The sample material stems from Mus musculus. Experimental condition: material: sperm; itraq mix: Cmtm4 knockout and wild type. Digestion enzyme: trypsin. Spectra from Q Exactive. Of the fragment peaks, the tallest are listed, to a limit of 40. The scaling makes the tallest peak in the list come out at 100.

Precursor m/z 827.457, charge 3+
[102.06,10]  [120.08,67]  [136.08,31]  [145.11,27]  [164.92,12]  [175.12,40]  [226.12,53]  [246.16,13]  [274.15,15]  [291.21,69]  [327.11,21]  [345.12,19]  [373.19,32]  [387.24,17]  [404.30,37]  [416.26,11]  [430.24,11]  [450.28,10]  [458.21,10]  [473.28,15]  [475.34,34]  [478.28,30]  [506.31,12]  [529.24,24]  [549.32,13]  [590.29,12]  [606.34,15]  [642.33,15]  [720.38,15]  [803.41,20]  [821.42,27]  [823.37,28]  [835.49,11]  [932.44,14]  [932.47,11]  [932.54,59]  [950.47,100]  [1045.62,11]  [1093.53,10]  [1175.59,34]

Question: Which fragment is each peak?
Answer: {"291.21": "y1 +K[iTRAQ4plex]", "404.30": "y2 +I", "475.34": "y3 +A", "835.49": "y6 +SC[Carbamidomethyl]I", "932.54": "y7 +P", "1045.62": "y8 +I", "478.28": "b3 +[iTRAQ4plex]-LGY", "549.32": "b4 +A", "606.34": "b5 +G", "720.38": "b6 +N", "821.42": "b7 +T", "950.47": "b8 +E", "1175.59": "b10 +PQ", "803.41": "b7-H2O", "932.47": "b8-H2O", "450.28": "a3", "226.12": "int PQ", "327.11": "int PSC[Carbamidomethyl]-H2O", "345.12": "int PSC[Carbamidomethyl]", "373.19": "int PQF", "458.21": "int IPSC[Carbamidomethyl]", "529.24": "int PSC[Carbamidomethyl]IA", "642.33": "int PSC[Carbamidomethyl]IAI", "102.06": "imm(E)", "120.08": "imm(F)", "136.08": "imm(Y)", "145.11": "intact tag"}

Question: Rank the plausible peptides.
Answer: [iTRAQ4plex]-LGYAGNTEPQFIIPSC[Carbamidomethyl]IAIK[iTRAQ4plex] [99%]

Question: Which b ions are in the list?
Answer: b3, b4, b5, b6, b7, b8 and b10.

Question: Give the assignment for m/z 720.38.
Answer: At m/z 720.38: b6, corresponding to the first 6 residues (LGYAGN), charge 1+.

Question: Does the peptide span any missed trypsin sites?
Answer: Zero missed sites.

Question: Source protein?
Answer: Actin-related protein 3 (Actr3, Q99JY9), residues 19 to 38.